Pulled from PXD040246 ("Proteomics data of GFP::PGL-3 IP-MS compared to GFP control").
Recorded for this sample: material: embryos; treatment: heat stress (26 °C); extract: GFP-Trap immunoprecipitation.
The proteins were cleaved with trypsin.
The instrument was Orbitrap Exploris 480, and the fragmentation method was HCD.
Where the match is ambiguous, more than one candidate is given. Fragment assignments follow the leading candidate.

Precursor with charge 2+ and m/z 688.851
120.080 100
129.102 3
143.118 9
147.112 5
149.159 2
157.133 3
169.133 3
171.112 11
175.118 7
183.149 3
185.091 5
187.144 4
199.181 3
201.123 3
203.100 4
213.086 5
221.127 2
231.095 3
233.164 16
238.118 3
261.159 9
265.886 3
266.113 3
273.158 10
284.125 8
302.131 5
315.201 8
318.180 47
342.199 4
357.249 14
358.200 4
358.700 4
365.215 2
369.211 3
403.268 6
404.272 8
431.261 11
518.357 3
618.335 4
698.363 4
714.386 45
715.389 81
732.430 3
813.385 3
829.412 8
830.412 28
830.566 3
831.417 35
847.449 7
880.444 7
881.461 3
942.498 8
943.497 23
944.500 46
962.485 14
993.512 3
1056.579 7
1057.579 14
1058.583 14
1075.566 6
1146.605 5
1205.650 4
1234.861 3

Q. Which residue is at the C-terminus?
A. Lysine, written K.

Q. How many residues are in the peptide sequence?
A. The peptide is 12 residues long.

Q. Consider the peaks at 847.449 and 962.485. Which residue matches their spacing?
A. The spacing of 115.036 matches aspartate (D), whose residue mass is 115.027.

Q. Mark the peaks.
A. y1 +K 147.112, y3 +PI 357.249, y6 +FDL 732.430, y7 +D 847.449, y8 +D 962.485, y9 +L 1075.566, y10 +A 1146.605, b2 +ET 231.095, b3 +A 302.131, y1-H2O 129.102, y6-NH3 715.389, y6-NH3 2+ 358.200, b2-H2O 213.086, b3-H2O 284.125, a2 203.100, imm. F 120.080

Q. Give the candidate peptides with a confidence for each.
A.
  ETALDDFDLPIK (prob. 99%)

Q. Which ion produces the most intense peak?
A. m/z 120.080 is identified as imm. F, representing the immonium ion of phenylalanine.

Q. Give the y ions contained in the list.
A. y1, y3, y6, y7, y8, y9 and y10.

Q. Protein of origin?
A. Vacuolar protein sorting-associated protein 13 (vps-13a, Q94010), residues 45 to 56.

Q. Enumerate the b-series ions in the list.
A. b2 and b3.